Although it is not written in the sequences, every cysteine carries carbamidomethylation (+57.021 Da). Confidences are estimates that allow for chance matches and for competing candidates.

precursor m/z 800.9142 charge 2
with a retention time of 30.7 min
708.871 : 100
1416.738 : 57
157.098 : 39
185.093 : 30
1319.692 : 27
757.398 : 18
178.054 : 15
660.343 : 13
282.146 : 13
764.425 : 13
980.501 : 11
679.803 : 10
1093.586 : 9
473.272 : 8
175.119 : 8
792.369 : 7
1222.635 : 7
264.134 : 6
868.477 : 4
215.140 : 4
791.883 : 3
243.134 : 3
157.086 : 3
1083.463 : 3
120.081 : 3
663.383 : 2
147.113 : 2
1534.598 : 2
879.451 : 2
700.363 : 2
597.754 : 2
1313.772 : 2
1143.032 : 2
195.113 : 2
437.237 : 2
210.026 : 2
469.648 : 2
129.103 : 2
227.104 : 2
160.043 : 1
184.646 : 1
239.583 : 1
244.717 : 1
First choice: SPPPELTDTATSTKR (0.99)
Theoretical neutral mass: 1599.8104 Da | Error: +2.1 ppm | Explained intensity: 83% | Source protein: Proliferation marker protein Ki-67 (MKI67, P46013) | Position in protein: 2588-2602 | Organism: Homo sapiens | Stretches of unproven order: A10-K14
Annotated peaks:
708.871 : 100 = y13^2
1416.738 : 57 = y13
157.098 : 39 = a2
185.093 : 30 = b2
1319.692 : 27 = y12
757.398 : 18 = y14^2
178.054 : 15 = unknown
660.343 : 13 = y12^2
282.146 : 13 = b3
764.425 : 13 = y7
980.501 : 11 = y9
679.803 : 10 = unknown
1093.586 : 9 = y10
473.272 : 8 = unknown
175.119 : 8 = y1
792.369 : 7 = unknown
1222.635 : 7 = y11
264.134 : 6 = b3-H2O
868.477 : 4 = unknown
215.140 : 4 = int(LT)
791.883 : 3 = unknown
243.134 : 3 = int(EL)
157.086 : 3 = unknown
1083.463 : 3 = unknown
120.081 : 3 = unknown
663.383 : 2 = y6
147.113 : 2 = unknown
1534.598 : 2 = unknown
879.451 : 2 = y8
700.363 : 2 = y13-NH3^2
597.754 : 2 = unknown
1313.772 : 2 = unknown
1143.032 : 2 = unknown
195.113 : 2 = int(PP)
437.237 : 2 = int(PPEL)
210.026 : 2 = unknown
469.648 : 2 = unknown
129.103 : 2 = unknown
227.104 : 2 = int(PE)
160.043 : 1 = unknown
184.646 : 1 = unknown
239.583 : 1 = unknown
244.717 : 1 = unknown

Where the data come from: The origin of the sample is Homo sapiens. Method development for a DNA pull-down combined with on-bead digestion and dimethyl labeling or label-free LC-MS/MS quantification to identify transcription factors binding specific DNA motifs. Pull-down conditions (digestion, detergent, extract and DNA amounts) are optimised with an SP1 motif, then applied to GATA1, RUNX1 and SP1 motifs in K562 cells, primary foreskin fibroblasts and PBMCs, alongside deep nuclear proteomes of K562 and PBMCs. Conditions of this sample: treatment: SP1 motif DNA; method: label-free; reduction/alkylation: DTT and iodoacetamide. Enzyme used for proteolysis: trypsin. The data were collected using HCD fragmentation.